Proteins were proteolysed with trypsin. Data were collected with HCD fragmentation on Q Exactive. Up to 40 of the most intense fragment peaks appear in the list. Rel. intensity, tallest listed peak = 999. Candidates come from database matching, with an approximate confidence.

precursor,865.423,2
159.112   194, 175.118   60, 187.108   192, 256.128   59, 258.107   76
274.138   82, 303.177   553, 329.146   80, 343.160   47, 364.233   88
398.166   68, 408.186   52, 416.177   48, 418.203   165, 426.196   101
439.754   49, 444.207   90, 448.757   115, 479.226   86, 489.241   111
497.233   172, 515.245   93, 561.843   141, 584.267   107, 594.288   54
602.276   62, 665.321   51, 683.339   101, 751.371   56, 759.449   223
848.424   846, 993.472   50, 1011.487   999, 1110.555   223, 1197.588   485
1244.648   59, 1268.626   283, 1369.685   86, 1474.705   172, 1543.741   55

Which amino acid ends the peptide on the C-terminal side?
R, arginine.

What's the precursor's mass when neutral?
The m/z less the proton mass (1.00728), all multiplied by 2, is 1728.831 Da.

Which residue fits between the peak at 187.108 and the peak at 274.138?
They sit 87.030 apart, and that matches serine (S) (residue mass 87.032).

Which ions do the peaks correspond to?
y1 +R at 175.118 | y3 +GA at 303.177 | y4 +N[+0.9840] at 418.203 | y5 +A at 489.241 | y7 +YV at 751.371 | y8 +P at 848.424 | y9 +Y at 1011.487 | y10 +V at 1110.555 | y11 +S at 1197.588 | y12 +A at 1268.626 | y15 +SST at 1543.741 | b2 +SV at 187.108 | b3 +S at 274.138 | b3-H2O at 256.128 | b4-H2O at 343.160 | b5-H2O at 444.207 | b6-H2O at 515.245 | b7-H2O at 602.276 | a2 at 159.112

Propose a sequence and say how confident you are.
1. SVSSTASVYPYVAN[+0.9840]GAR	very strong

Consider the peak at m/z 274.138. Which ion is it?
m/z 274.138 = b3; the first 3 residues (SVS), charge 1+.